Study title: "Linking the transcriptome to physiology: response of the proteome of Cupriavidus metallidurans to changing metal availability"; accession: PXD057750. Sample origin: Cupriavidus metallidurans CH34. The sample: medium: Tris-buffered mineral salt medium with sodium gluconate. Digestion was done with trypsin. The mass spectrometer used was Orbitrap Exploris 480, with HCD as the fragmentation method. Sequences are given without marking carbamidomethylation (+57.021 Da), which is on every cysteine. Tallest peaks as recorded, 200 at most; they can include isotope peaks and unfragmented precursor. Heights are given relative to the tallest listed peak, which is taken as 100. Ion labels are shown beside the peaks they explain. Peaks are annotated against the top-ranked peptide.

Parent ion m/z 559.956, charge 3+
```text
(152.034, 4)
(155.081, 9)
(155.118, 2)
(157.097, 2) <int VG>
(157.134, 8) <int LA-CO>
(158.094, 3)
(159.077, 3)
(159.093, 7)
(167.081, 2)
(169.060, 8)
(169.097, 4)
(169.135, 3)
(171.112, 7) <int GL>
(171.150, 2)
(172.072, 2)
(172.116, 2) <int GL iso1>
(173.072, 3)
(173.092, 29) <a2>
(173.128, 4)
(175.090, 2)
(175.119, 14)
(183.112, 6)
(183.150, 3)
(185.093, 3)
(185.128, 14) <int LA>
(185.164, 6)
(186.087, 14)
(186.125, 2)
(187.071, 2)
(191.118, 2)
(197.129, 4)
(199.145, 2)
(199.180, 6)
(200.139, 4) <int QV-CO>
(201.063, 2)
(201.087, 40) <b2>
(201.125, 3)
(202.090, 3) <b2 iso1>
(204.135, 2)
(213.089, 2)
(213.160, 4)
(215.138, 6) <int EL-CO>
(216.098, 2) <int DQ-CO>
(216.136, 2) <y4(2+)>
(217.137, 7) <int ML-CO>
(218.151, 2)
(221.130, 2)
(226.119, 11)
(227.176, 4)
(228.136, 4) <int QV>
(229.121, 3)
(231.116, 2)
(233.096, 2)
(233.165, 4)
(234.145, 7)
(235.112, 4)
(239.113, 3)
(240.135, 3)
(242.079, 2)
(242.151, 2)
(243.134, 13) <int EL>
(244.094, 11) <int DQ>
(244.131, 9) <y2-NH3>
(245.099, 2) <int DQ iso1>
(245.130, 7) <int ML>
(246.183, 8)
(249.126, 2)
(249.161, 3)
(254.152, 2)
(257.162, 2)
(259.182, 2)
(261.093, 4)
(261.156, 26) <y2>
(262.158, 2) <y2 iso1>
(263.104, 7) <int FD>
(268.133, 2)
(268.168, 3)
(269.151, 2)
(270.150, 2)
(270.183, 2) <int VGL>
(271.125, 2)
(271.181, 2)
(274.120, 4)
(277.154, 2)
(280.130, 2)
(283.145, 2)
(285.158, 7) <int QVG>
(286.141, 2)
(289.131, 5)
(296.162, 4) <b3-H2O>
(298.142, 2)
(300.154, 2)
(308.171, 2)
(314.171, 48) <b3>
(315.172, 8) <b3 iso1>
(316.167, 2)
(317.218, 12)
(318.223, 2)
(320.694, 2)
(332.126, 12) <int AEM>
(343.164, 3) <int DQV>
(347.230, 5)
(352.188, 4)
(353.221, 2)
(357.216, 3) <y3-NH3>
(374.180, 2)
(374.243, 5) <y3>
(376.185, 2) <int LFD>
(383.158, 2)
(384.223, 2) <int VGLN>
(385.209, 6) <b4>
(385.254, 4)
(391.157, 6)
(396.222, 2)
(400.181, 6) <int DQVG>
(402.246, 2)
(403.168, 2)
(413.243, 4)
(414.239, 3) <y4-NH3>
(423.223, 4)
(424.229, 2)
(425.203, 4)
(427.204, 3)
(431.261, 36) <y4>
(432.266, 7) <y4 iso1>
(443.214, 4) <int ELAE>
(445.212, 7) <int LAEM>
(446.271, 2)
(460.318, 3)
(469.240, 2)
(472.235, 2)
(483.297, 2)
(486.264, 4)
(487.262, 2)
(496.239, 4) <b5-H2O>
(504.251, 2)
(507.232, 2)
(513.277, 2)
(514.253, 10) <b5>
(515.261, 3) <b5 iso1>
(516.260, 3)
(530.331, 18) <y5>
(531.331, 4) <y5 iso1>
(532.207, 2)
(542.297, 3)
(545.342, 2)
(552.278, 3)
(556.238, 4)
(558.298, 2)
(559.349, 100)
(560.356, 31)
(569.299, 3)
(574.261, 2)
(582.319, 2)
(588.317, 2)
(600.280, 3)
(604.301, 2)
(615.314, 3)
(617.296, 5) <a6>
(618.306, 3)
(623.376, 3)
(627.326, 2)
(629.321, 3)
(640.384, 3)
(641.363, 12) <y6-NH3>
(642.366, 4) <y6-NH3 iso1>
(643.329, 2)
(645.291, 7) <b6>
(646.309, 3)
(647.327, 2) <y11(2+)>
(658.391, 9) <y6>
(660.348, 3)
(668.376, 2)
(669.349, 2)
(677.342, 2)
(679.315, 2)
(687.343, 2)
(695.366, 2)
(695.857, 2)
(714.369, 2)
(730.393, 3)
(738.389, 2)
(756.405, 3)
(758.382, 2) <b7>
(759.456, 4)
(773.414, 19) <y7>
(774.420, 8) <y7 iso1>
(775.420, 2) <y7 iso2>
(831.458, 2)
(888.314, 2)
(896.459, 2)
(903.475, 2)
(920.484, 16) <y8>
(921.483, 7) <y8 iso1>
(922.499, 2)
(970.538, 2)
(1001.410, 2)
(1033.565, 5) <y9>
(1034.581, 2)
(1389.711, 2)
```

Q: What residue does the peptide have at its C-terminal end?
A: Lysine (K)

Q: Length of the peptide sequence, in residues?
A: Residues: 15.

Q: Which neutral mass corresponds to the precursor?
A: Result 1676.846 Da; calc: (m/z − 1.00728) × 3.

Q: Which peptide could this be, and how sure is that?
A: AELAEMLFDQVGLNK (almost certain)

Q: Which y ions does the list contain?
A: y2, y3, y4, y5, y6, y7, y8, y9 and y11.

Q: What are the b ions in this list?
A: b2, b3, b4, b5, b6 and b7.

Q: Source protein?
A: Integration host factor subunit alpha (ihfA, Q1LP74), residues 43 to 57.

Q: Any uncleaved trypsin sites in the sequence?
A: It has none.